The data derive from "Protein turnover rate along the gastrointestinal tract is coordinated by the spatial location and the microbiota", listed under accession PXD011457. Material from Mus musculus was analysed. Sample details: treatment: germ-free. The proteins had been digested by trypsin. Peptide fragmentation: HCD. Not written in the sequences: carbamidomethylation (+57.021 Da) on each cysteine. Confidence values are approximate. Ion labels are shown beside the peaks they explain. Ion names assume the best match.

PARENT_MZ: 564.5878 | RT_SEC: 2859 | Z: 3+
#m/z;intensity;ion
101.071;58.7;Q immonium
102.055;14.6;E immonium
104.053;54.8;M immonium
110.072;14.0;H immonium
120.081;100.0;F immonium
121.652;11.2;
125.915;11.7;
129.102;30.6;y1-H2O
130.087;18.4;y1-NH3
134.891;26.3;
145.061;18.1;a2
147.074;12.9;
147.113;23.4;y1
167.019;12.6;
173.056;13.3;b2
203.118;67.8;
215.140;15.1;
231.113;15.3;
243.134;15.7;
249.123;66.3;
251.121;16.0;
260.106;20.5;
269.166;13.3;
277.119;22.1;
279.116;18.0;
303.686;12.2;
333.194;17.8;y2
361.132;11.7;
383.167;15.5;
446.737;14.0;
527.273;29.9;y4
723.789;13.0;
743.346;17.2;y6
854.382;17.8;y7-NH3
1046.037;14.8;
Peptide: DGLEFMQQSEGHWK
Probability: 0.90
Molecular formula: C74H106N20O24S | Calculated monoisotopic mass: 1690.7410 Da | Bonds covered: 5 of 13 | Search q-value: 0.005 | Protein: Tetratricopeptide repeat protein 38 (Ttc38, A3KMP2) | Organism: Mus musculus | Neutral mass: 1690.742 Da